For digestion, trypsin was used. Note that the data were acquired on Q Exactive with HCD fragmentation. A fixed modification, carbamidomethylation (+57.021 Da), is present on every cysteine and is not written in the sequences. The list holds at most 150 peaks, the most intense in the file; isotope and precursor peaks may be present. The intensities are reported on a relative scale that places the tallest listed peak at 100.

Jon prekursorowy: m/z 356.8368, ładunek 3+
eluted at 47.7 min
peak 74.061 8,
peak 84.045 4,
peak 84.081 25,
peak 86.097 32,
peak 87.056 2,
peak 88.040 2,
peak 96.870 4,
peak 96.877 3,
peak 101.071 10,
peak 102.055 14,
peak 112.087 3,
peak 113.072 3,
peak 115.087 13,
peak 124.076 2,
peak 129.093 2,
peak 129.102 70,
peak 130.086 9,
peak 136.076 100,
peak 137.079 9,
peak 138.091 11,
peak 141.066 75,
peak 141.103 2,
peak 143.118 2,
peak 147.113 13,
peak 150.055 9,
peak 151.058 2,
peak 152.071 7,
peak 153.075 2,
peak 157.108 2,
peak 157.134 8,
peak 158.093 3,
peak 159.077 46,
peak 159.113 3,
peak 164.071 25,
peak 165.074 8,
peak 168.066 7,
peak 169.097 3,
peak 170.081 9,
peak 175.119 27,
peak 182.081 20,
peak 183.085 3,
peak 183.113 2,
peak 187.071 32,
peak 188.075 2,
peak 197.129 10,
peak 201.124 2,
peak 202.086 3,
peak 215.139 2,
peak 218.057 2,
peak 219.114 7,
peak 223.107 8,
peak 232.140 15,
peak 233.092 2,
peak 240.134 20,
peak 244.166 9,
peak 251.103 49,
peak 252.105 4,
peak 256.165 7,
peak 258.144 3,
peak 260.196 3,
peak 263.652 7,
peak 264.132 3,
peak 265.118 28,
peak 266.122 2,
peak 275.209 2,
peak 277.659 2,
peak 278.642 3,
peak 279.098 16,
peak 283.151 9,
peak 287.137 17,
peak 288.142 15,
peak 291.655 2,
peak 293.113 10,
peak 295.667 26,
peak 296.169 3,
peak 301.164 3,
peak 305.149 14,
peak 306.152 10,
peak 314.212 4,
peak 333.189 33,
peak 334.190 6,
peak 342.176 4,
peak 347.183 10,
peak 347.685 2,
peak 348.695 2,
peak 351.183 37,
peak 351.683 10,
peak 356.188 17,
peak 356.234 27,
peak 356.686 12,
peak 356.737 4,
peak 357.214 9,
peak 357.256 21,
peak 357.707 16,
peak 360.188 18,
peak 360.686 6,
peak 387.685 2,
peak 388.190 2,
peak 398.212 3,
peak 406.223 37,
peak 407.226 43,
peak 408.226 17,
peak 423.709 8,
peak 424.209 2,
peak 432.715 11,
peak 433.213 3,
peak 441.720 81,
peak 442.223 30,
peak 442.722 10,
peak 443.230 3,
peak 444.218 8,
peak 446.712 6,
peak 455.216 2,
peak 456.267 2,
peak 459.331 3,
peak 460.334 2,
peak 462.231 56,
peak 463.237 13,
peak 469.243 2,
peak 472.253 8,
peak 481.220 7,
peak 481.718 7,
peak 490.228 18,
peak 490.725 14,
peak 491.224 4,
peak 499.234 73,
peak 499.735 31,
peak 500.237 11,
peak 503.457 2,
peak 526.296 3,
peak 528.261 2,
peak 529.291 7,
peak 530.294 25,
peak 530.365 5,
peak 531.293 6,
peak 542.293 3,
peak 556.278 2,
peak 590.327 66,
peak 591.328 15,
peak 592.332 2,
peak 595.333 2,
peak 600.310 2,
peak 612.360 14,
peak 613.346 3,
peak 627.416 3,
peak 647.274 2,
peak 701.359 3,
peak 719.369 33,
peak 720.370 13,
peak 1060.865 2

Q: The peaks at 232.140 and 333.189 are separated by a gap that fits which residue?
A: Observed difference: 101.049. Matching residue: threonine (T). Residue mass: 101.048.

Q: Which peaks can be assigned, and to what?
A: 175.12: y1+ | 232.14: y2+ | 333.19: y3+ | 462.23: y4+ | 590.33: y5+ | 295.67: y5++ | 719.37: y6+ | 360.19: y6++ | 441.72: y7++ | 499.23: y8++ | 187.07: b2+ | 157.11: y1-H2O+ | 158.09: y1-NH3+ | 444.22: y4-H2O+ | 223.11: y4-NH3++ | 701.36: y6-H2O+ | 351.18: y6-H2O++ | 432.72: y7-H2O++ | 490.23: y8-H2O++ | 159.08: a2+ | 240.13: EK-H2O internal | 251.10: DY-CO internal | 258.14: EK internal | 265.12: YE-CO internal | 279.10: DY internal | 293.11: YE internal | 74.06: imm(T) | 84.05: imm(E-H2O) | 84.08: imm(K-NH3) | 88.04: imm(D) | 102.06: imm(E) | 112.09: imm(R-NH3) | 136.08: imm(Y) | 137.08: imm(Y) M+1 | 188.08: b2+ M+1 | 252.11: DY-CO internal M+1 | 266.12: YE-CO internal M+1 | 296.17: y5++ M+1 | 334.19: y3+ M+1 | 351.68: y6-H2O++ M+1 | 360.69: y6++ M+1 | 433.21: y7-H2O++ M+1 | 442.22: y7++ M+1 | 442.72: y7++ M+2 | 463.24: y4+ M+1 | 490.73: y8-H2O++ M+1 | 491.22: y8-H2O++ M+2 | 499.74: y8++ M+1 | 500.24: y8++ M+2 | 591.33: y5+ M+1 | 592.33: y5+ M+2 | 720.37: y6+ M+1

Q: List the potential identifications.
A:
  ADYEKETGR (almost certain)

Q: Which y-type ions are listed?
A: y1, y2, y3, y4, y5, y6, y7 and y8.

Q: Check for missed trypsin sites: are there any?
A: Uncut after K5; total 1.

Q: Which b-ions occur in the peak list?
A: b2.